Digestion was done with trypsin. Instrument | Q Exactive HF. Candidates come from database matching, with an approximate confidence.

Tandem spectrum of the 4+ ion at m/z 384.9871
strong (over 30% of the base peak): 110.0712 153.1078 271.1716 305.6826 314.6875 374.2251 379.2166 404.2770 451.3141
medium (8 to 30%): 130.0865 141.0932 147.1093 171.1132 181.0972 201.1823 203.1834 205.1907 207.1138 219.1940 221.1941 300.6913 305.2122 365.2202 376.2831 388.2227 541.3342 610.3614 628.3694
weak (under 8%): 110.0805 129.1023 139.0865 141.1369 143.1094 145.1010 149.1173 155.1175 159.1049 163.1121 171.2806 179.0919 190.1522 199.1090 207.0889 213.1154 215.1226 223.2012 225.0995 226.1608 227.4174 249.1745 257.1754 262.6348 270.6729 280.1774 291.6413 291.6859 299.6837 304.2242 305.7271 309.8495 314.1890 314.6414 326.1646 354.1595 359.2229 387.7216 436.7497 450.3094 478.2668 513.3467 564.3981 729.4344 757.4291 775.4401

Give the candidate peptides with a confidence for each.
{"(itraq8)-VHSFPTLK(itraq8)": 0.99}

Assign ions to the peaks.
  110.0712 imm(H)
  226.1608 y1^2
  271.1716 b2^2
  305.2122 cleaved tag
  305.6826 b3-H2O^2
  314.6875 b3^2
  376.2831 a1
  379.2166 b4-H2O^2
  388.2227 b4^2
  404.2770 b1
  436.7497 b5^2
  451.3141 y1
  478.2668 b6-H2O^2
  513.3467 a2
  541.3342 b2
  564.3981 y2
  610.3614 b3-H2O
  628.3694 b3
  757.4291 b4-H2O
  775.4401 b4

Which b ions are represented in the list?
b1, b2, b3, b4 and b5.

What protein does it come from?
Protein disulfide-isomerase (A0A8C2S2P6), residues 439 to 446 (other genes whose proteins hold it: 2).

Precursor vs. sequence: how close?
The error is -6.0 ppm, given a calculated m/z of 384.9894.